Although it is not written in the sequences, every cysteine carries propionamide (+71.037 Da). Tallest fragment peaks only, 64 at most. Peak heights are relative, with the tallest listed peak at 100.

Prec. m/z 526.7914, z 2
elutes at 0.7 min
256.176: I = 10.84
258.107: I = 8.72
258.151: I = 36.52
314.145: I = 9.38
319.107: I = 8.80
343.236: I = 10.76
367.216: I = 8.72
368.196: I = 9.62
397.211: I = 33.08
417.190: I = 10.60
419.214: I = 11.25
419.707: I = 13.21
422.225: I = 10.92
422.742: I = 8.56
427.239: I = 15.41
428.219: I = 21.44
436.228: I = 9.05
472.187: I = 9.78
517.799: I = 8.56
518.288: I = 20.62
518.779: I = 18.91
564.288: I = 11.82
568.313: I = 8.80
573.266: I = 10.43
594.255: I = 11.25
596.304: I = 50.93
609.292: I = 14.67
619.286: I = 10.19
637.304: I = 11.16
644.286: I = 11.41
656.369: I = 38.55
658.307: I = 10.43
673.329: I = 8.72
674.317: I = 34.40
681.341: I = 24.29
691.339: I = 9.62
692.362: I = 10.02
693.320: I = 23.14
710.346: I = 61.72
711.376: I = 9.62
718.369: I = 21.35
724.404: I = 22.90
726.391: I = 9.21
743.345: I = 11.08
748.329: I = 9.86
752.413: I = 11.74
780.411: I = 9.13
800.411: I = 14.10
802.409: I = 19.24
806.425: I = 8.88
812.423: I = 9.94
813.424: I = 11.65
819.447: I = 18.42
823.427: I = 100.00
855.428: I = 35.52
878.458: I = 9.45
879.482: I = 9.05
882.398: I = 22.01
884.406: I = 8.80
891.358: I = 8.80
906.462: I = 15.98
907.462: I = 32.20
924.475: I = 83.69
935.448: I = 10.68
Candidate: KTLNAGAYSK (very strong, 99%)
Calculated monoisotopic mass: 1051.5662 Da
Bond coverage: 7 of 9
Source protein: Palmitoyl-protein thioesterase 1 (PPT1, P50897)
Protein positions: 165-174
Taxon: Homo sapiens
Ion assignments: int(NAGA) (314.145) | b3 (343.236) | y3 (397.211) | b6-NH3 (568.313) | y6 (596.304) | b7 (656.369) | y7-NH3 (693.320) | y7 (710.346) | b8-NH3 (802.409) | b8 (819.447) | y8 (823.427) | b9 (906.462) | y9-NH3 (907.462) | y9 (924.475)

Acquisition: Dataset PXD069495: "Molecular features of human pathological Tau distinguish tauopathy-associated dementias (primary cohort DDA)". Sample source (organism): Homo sapiens. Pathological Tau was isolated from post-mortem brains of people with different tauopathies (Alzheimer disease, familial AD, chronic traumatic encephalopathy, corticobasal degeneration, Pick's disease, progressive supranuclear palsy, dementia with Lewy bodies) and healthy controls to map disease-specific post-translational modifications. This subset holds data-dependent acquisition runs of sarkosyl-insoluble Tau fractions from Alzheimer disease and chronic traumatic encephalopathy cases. Sample conditions: material: cerebral cortex; clinical group: chronic traumatic encephalopathy; extract: sarkosyl-insoluble fraction. The protease here was trypsin. Analysis was carried out on timsTOF Pro.